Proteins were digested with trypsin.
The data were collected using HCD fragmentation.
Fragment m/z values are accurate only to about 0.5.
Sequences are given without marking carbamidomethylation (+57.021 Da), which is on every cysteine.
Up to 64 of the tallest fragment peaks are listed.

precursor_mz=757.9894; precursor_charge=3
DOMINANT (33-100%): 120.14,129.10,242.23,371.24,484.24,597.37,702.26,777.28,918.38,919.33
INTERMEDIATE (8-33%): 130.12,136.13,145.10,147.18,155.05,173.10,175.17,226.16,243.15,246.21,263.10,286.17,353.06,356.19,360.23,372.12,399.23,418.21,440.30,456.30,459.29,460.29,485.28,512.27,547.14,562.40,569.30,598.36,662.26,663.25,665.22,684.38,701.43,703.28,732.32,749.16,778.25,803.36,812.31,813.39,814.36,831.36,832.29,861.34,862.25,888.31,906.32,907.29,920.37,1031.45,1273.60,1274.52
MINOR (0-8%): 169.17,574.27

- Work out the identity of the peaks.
    120.14 immonium F
  136.13 immonium Y
  145.10 a2
  155.05 b2-H2O
  173.10 b2
  175.17 y1
  226.16 b3-H2O
  418.21 y3
  440.30 b5
  547.14 y4
  662.26 y5
  663.25 y5 isotope
  777.28 y6
  778.25 y6 isotope
  812.31 b8
  888.31 y7-H2O
  906.32 y7
  907.29 y7 isotope

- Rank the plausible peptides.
  ATAPVKDEYEFDEDDEQDR
ID confidence: 0.99

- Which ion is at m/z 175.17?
  m/z 175.17 is assigned as y1, that is, the last residue (R), charge 1+.